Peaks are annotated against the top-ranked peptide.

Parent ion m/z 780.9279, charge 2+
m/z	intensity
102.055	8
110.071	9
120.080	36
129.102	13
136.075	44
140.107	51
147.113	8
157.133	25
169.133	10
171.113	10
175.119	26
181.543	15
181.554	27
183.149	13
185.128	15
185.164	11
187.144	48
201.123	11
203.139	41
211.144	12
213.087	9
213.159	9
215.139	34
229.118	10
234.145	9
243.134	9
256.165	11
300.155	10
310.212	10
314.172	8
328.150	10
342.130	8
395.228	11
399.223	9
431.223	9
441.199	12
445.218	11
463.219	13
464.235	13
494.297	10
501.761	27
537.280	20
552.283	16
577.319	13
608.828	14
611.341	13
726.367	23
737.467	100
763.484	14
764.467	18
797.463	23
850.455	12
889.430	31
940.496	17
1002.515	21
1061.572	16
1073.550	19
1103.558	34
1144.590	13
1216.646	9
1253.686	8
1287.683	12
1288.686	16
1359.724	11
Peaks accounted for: y2 = 203.139, b2 = 215.139, b8 = 940.496, b9 = 1103.558, b9^2 = 552.283, b10 = 1216.646, b10^2 = 608.828, b11 = 1287.683, y2-18 = 185.128, y3-18 = 256.165, b4-18 = 395.228, a2 = 187.144, internal-TPT = 300.155, internal-PTE = 328.150, internal-VK(prop)D = 399.223, internal-K(prop)DY = 463.219, internal-PTEVK(prop) = 611.341, internal-PTEVK(prop)D = 726.367, imm. E = 102.055, imm. Y = 136.075, b11 M+1 = 1288.686
Likeliest peptide: LTPTEVK(prop)DYLAAIA
ID confidence: 0.40
Precursor neutral mass: 1559.841 Da

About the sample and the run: Species in the dataset: Escherichia coli and Homo sapiens. Experimental condition: strain: A549; material: cells; treatment: 4% formaldehyde fixation; dose: 1 mM labeling reagent; time: 30 min labeling; medium: Ham's F-12K with 10% FBS. Proteolytic enzyme: trypsin. Tandem mass spectra were obtained on Orbitrap Eclipse by means of HCD fragmentation.